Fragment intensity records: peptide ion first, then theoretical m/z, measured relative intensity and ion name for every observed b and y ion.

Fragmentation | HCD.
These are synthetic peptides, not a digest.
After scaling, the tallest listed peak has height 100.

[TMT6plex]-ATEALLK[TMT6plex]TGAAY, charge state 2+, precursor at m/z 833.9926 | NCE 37
182.081|4 = y1 / 253.118|4 = y2 / 301.207|51 = b1 / 402.255|28 = b2 / 482.225|2 = y5 / 531.298|74 = b3 /
593.384|64 = b7++ / 602.335|92 = b4 / 643.908|33 = b8++ / 672.419|68 = b9++ / 707.937|80 = b10++ / 715.419|100 = b5 /
743.456|41 = b11++ / 828.503|60 = b6 / 839.482|38 = y6 / 952.567|26 = y7 / 1065.651|14 = y8 / 1136.688|16 = y9 /
1265.730|9 = y10 / 1366.778|14 = y11

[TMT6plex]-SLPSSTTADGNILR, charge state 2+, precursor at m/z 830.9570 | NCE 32
175.119|26 = y1 / 288.203|4 = y2 / 317.202|59 = b1 / 401.287|4 = y3 / 430.286|74 = b2 / 515.330|1 = y4 /
527.339|2 = b3 / 572.352|100 = y5 / 614.371|5 = b4 / 616.318|3 = y12++ / 672.859|2 = y13++ / 687.378|8 = y6 /
701.403|7 = b5 / 758.416|6 = y7 / 802.451|6 = b6 / 859.463|7 = y8 / 903.498|6 = b7 / 960.511|5 = y9 /
974.536|5 = b8 / 1047.543|6 = y10 / 1089.562|39 = b9 / 1134.575|8 = y11 / 1146.584|4 = b10 / 1231.628|91 = y12 /
1260.627|12 = b11 / 1344.712|13 = y13 / 1373.711|5 = b12 / 1486.795|8 = b13

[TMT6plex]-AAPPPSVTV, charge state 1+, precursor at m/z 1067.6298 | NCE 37
219.134|5 = y2 / 301.207|60 = b1 / 318.202|1 = y3 / 372.244|87 = b2 / 469.297|25 = b3 / 502.287|14 = y5 /
566.350|1 = b4 / 599.340|100 = y6 / 696.393|40 = y7 / 750.435|3 = b6 / 767.430|1 = y8 / 849.503|1 = b7

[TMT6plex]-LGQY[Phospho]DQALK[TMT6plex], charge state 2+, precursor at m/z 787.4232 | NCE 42
343.254|61 = b1 / 376.276|100 = y1 / 400.276|37 = b2 / 489.360|44 = y2 / 528.334|32 = b3 / 560.397|29 = y3 /
688.456|33 = y4 / 771.364|8 = b4 / 803.482|10 = y5 / 886.391|35 = b5 / 1014.450|18 = b6 / 1046.512|2 = y6 /
1085.487|13 = b7 / 1198.571|5 = b8 / 1231.592|7 = y8

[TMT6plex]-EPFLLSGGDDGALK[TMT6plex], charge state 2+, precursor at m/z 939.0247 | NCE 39
359.213|100 = b1 / 376.276|80 = y1 / 456.266|11 = b2 / 489.360|21 = y2 / 560.397|7 = y3 / 603.334|27 = b3 /
617.418|55 = y4 / 716.418|29 = b4 / 732.445|19 = y5 / 759.922|2 = y13++ / 829.502|15 = b5 / 847.472|4 = y6 /
904.494|6 = y7 / 916.534|6 = b6 / 961.515|15 = y8 / 973.556|2 = b7 / 1048.547|24 = y9 / 1145.604|4 = b9 /
1161.631|11 = y10 / 1260.631|6 = b10 / 1274.715|5 = y11 / 1317.652|2 = b11 / 1388.690|3 = b12 / 1421.784|1 = y12 /
1501.774|3 = b13 / 1518.837|10 = y13

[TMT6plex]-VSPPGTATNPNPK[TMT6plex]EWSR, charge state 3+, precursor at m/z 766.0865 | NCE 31
175.119|21 = y1 / 262.151|5 = y2 / 329.239|60 = b1 / 416.271|60 = b2 / 448.230|18 = y3 / 513.323|2 = b3 /
516.295|14 = y6++ / 577.273|4 = y4 / 621.843|54 = y8++ / 667.398|5 = b5 / 678.865|11 = y9++ / 729.389|12 = y10++ /
768.445|10 = b6 / 815.431|4 = y12++ / 839.482|12 = b7 / 843.942|4 = y13++ / 860.493|4 = b13++ / 892.468|25 = y14++ /
925.015|18 = b14++ / 940.530|13 = b8 / 940.994|100 = y15++ / 984.510|85 = y16++ / 1018.054|6 = b15++ / 1031.583|20 = y6 /
1054.573|29 = b9 / 1061.570|16 = b16++ / 1145.626|6 = y7 / 1242.679|33 = y8 / 1265.669|6 = b11 / 1356.722|7 = y9 /
1457.770|4 = y10 / 1528.807|4 = y11 / 1783.929|3 = y14